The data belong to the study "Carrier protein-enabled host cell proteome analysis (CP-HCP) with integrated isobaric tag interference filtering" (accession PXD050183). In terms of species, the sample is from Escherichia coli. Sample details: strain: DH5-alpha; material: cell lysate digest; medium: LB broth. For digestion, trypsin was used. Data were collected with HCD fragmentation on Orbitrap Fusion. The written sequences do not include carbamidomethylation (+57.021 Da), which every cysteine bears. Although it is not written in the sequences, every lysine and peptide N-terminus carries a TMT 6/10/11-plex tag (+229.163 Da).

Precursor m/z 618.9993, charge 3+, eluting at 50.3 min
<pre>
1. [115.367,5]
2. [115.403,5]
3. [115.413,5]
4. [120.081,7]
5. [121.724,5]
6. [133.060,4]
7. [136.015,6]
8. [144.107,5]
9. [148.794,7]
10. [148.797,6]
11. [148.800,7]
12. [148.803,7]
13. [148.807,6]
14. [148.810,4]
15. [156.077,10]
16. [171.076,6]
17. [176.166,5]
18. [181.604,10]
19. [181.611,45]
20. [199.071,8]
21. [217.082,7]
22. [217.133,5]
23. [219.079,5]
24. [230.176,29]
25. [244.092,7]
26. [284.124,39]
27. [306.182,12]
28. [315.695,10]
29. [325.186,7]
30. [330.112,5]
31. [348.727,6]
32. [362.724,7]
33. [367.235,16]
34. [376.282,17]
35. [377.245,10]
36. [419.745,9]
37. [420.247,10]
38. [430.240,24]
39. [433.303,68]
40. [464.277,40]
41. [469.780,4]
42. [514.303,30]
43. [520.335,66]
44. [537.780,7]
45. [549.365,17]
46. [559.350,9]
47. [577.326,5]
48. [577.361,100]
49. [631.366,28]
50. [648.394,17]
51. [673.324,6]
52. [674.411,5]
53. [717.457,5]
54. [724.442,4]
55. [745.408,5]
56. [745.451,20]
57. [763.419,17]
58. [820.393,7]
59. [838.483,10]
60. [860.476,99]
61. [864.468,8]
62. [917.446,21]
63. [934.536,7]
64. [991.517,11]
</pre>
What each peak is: 376.282 = y1, 433.303 = y2, 520.335 = y3, 648.394 = y4, 763.419 = y5, 864.468 = y6, 377.245 = b1, 464.277 = b2, 577.361 = b3, 674.411 = b4, 745.451 = b5, 860.476 = b6, 991.517 = b7, 631.366 = y4-NH3, 315.695 = y4-H2O 2+, 745.408 = y5-H2O, 559.350 = b3-H2O, 549.365 = a3, 717.457 = a5, 120.081 = immonium F
Candidate peptides: {"FSLPADMTDQSGK": "99%"}
Mods: only the fixed ones | Formula: C75[13C]8H133N17[15N]2O26S | Theoretical neutral mass: 1853.9599 Da | Cleavages seen: 12 of 12 | From protein: Inner membrane lipoprotein DcrB (dcrB, P0AEE1) | Position in protein: 52-64 | Species: Escherichia coli | Precursor neutral mass: 1853.976 Da | Termini: one end was not made by the enzyme